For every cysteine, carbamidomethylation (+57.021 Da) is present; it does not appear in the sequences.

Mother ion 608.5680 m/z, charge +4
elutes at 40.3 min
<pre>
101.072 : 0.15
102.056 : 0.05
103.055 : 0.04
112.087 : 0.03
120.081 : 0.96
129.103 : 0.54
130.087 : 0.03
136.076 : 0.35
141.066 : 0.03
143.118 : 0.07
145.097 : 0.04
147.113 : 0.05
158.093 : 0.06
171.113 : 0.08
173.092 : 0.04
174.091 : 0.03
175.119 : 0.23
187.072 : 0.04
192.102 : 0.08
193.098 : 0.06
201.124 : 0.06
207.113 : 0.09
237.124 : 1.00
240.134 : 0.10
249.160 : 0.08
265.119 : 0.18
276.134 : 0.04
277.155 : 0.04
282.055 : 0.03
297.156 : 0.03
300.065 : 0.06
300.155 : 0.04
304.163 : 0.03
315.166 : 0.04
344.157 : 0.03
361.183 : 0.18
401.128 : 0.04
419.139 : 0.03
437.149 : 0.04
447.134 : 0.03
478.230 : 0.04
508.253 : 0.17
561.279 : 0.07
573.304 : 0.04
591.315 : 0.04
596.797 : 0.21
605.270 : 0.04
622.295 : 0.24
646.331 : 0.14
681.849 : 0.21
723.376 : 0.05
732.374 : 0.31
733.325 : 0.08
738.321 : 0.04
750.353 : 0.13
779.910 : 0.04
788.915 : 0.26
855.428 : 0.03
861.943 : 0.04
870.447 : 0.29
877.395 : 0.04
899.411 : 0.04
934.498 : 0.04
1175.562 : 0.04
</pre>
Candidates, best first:
* TYLGEKYLTAVANLRQCSTSR [99%]
Modified residues: only the fixed ones
Elemental formula: C104H171N31O34S
Calculated monoisotopic mass: 2430.2325 Da
Share of listed intensity explained: 56%
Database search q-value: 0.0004
Protein: Serotransferrin (TF, P27425)
Protein positions: 676-696
Observed mass: 2430.243 Da
Labelled peaks: 101.07: immonium Q | 102.06: immonium E | 112.09: immonium R-NH3 | 136.08: immonium Y | 143.12: int(LG-CO) | 145.10: int(TA-CO) | 158.09: y1-NH3 | 171.11: int(LG) | 173.09: int(TA) | 175.12: y1 | 187.07: int(GE) | 237.12: a2 | 249.16: int(YL-CO) | 265.12: b2 | 277.16: int(YL) | 297.16: int(GEK-H2O) | 300.16: int(LGE) | 315.17: int(GEK) | 478.23: int(GEKY) | 561.28: y9²⁺ | 596.80: y10²⁺ | 646.33: y11²⁺ | 681.85: y12²⁺ | 732.37: y13²⁺ | 738.32: y6 | 779.91: y14-H2O²⁺ | 788.92: y14²⁺ | 855.43: b7 | 861.94: y15-NH3²⁺ | 870.45: y15²⁺ | 877.40: y7-NH3 | 934.50: y16²⁺ | 1175.56: y10-NH3

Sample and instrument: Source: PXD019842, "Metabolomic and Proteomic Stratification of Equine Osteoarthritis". Organism: Equus caballus. The sample: material: synovial fluid; extract: native (no depletion). The sample was digested using trypsin. The mass spectrometer used for acquisition was Q Exactive.